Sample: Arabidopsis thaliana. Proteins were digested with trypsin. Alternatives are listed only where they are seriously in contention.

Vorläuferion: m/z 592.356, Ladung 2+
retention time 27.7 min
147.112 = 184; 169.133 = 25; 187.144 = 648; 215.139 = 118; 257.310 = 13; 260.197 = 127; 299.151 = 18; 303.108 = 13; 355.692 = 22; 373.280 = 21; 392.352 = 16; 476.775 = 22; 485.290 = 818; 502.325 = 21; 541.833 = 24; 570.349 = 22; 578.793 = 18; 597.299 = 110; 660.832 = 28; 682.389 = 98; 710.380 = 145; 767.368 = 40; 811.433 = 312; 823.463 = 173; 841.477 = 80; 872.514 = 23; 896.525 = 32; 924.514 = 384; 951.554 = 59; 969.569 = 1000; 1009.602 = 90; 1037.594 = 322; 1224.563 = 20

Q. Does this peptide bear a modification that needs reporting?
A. No, none.

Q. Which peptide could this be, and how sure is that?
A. {"TLPVRDEILK": 0.99}

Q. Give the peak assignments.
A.
mz,ion
147.112,y1
260.197,y2
373.280,y3
502.325,y4
872.514,y7
969.569,y8
485.290,y8(2+)
541.833,y9(2+)
215.139,b2
682.389,b6
811.433,b7
924.514,b8
1037.594,b9
951.554,y8-H2O
476.775,y8-NH3(2+)
187.144,a2
896.525,a8
1009.602,a9
597.299,int(PVRDE)
710.380,int(PVRDEI)